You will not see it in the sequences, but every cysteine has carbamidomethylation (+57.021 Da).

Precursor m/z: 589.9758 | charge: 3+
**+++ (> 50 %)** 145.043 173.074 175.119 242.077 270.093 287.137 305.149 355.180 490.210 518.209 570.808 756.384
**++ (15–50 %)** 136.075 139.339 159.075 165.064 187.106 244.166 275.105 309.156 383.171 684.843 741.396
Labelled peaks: 159.075 -> b2; 175.119 -> y1; 287.137 -> b3; 570.808 -> y9^2+; 684.843 -> y11^2+; 741.396 -> y12^2+; 756.384 -> y6
Interpretation: TGQLIDLRDPAEFHR (confidence 90%)
Mods: none; Precursor mass error: -0.5 ppm; Matched intensity: 32%; Cleavages seen: 6 of 14; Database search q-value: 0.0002; Species: Streptococcus pneumoniae; Precursor neutral mass: 1766.906 Da; Residues whose order the peaks leave open: T1-G2, I5-D6, L7-D9, P10-H14

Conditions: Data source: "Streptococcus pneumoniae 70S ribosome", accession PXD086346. The sample is from Streptococcus pneumoniae TIGR4. Sample details: strain: TIGR4; material: purified 70S ribosome; genotype: wild type; extract: in-gel trypsin digest, three gel slices. Proteolytic enzyme: trypsin. Instrument: Q Exactive HF.